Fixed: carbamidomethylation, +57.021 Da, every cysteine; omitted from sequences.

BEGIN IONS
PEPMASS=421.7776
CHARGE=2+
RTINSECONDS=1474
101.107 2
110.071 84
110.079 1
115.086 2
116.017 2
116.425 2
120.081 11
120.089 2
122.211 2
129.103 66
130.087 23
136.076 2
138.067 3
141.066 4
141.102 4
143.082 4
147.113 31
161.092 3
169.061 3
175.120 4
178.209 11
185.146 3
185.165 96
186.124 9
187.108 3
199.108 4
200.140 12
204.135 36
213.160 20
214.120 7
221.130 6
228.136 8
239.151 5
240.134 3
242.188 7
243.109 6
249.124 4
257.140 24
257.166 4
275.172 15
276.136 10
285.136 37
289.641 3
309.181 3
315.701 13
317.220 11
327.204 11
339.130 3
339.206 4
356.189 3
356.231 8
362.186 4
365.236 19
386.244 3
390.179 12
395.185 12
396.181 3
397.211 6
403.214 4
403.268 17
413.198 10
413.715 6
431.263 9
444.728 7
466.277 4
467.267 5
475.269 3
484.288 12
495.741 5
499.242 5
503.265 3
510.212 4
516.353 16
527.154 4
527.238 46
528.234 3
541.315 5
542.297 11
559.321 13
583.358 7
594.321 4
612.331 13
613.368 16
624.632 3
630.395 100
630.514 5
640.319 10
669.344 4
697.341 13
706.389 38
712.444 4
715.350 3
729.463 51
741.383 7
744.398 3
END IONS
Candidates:
#1 IVNLKQK (prob. 0.99)
Mods: none; Theoretical neutral mass: 841.5385 Da; Mass error: +2.5 ppm; Intensity explained: 45%; Neutral mass: 841.541 Da; Residues whose order the peaks leave open: none
Annotated peaks: 147.113 (y1 +K); 275.172 (y2 +Q); 403.268 (y3 +K); 516.353 (y4 +L); 630.395 (y5 +N); 315.701 (y5 2+); 729.463 (y6 +V); 365.236 (y6 2+); 213.160 (b2 +IV); 327.204 (b3 +N); 129.103 (y1-H2O); 130.087 (y1-NH3); 386.244 (y3-NH3); 613.368 (y5-NH3); 712.444 (y6-NH3); 185.165 (a2); 356.231 (int NLK); 484.288 (int NLKQ); 101.107 (immonium K)
Probably co-isolated: HFQNLGK, 2+, precursor 422.23. Ions: 204.135 (y2); 285.136 (b2); 317.220 (y3); 431.263 (y4); 527.238 (b4); 559.321 (y5); 640.319 (b5); 697.341 (b6); 706.389 (y6)

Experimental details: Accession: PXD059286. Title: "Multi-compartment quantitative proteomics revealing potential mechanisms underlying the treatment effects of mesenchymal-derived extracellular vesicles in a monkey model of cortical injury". The sample is from Macaca mulatta. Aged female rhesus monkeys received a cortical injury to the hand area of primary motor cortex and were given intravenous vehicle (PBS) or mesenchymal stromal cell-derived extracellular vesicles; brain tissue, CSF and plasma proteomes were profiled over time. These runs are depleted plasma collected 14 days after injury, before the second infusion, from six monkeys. Enzyme used for proteolysis: trypsin. Instrument used: Orbitrap Fusion Lumos. Fragmentation used: HCD.